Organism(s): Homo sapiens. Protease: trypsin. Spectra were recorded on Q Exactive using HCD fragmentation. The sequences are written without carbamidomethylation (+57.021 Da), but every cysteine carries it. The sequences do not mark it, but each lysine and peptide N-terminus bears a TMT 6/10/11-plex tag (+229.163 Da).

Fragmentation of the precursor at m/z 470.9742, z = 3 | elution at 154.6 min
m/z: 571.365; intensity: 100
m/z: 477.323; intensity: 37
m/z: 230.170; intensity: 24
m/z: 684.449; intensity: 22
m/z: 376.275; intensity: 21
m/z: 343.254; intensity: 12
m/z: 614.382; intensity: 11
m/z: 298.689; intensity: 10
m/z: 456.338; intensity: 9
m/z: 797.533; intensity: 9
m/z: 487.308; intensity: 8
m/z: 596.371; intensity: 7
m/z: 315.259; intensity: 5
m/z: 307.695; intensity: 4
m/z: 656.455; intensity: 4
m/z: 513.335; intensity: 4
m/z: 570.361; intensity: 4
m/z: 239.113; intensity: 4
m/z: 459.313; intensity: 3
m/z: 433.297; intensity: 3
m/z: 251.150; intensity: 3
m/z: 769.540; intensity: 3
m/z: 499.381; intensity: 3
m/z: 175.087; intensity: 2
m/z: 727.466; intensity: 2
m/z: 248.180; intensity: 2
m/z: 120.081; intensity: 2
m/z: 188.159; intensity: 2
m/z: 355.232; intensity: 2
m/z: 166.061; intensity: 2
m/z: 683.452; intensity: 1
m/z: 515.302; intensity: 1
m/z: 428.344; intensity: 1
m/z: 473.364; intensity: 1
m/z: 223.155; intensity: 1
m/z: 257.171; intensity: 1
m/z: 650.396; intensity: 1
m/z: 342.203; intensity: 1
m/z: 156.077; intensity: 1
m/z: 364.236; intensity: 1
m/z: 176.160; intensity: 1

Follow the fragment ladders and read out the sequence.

Charge 3+ and m/z 470.9742 put the neutral mass of the precursor at 1409.901 Da.

Beginning at water plus a proton (19.018), read the y ions from the C-terminus:
y1 376.275: +357.257 = K(+229.16)
y2 477.323: +101.048 = T
y3 614.382: +137.059 = H
y4 727.466: +113.084 = L/I
The last y ion falls 683.44 short of MH+, which corresponds to a gap, left open

b ladder, starting at 1.007 for a proton, read from the N-terminus:
b1 343.254: +342.247 = L/I with the terminal +229.16
b2 456.338: +113.084 = L/I
b3 571.365: +115.027 = D
b4 684.449: +113.084 = L/I
b5 797.533: +113.084 = L/I
Step from the final b ion to the whole peptide (MH+ - H2O): 595.36 = a gap, left open

Record: peptide LLDILHTK, matched; mass 1409.901 Da, calculated. Caveat: nothing in these steps tells L from I.

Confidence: very strong, 99%
Fragment assignments: int LH-CO = 223.155 | whole tag = 230.170 | int HT = 239.113 | int LH = 251.150 | y3-H2O++ = 298.689 | y3++ = 307.695 | a1 = 315.259 | int LDI = 342.203 | b1 = 343.254 | y4-H2O++ = 355.232 | y4++ = 364.236 | y1 = 376.275 | a2 = 428.344 | b2 = 456.338 | y2-H2O = 459.313 | y2 = 477.323 | b3 = 571.365 | y3-H2O = 596.371 | y3 = 614.382 | a4 = 656.455 | b4 = 684.449 | y4 = 727.466 | a5 = 769.540 | b5 = 797.533